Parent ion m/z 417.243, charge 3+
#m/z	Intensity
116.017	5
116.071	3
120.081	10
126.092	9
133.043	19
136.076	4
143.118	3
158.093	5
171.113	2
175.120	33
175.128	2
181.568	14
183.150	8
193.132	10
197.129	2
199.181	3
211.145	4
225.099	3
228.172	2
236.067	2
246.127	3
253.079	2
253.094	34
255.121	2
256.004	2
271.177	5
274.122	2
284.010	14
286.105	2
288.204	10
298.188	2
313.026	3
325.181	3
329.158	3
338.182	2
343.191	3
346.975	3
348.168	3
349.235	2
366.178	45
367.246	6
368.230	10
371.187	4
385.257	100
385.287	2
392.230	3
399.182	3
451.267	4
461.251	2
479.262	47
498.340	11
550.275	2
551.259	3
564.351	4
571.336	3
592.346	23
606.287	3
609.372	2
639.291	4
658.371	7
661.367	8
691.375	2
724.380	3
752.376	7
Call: DHILLC(+57.02)IPLR
Reliability: 99%
Formula: C56H96N16O14S
Bond coverage: 8 of 9
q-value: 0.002
Species: Saccharomyces cerevisiae
Peak identities:
175.120 → y1
288.204 → y2
385.257 → y3
193.132 → y3 2+
498.340 → y4
658.371 → y5
253.094 → b2
366.178 → b3
479.262 → b4
592.346 → b5
752.376 → b6
158.093 → y1-NH3
271.177 → y2-NH3
367.246 → y3-H2O
368.230 → y3-NH3
348.168 → b3-H2O
461.251 → b4-H2O
225.099 → a2
338.182 → a3
451.267 → a4
564.351 → a5
724.380 → a6
183.150 → IP-CO internal
211.145 → IP internal
246.127 → LC(+57.02)-CO internal
274.122 → LC(+57.02) internal
133.043 → imm C(cam)

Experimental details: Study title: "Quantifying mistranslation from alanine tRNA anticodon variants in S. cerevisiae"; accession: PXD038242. Species sampled: Saccharomyces cerevisiae. Conditions of this sample: material: cells; medium: medium lacking leucine and uracil. Proteolysis was carried out with trypsin. Tandem mass spectra were obtained on Orbitrap Eclipse by means of HCD fragmentation.